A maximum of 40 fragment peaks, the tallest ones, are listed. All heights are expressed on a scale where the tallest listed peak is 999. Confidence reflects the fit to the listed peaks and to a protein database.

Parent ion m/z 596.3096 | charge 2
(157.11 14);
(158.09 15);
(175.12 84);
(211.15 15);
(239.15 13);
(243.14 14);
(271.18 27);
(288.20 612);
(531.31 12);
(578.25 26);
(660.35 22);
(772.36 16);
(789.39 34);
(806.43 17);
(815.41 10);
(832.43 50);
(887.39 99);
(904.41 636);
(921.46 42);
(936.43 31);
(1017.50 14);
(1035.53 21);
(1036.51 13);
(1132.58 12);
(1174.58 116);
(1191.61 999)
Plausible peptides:
#1 RVFQEEDLR	secure, 99%
Modified residues: none
Elemental formula: C51H82N16O17
Share of listed intensity explained: 89%
Observed mass: 1190.605 Da
Residues the ladder does not order: R1-V2, F3-Q4
Ion assignments:
157.11,y1-H2O
158.09,y1-NH3
175.12,y1
239.15,b2-NH3
271.18,y2-NH3
288.20,y2
531.31,b4
660.35,b5
772.36,b6-NH3
789.39,b6
887.39,b7-NH3
904.41,b7
936.43,y7
1017.50,b8
1191.61,parent

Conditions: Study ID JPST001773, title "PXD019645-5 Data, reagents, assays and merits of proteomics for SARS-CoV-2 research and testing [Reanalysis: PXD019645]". Digest: trypsin. Instrument for these spectra: Orbitrap Fusion Lumos.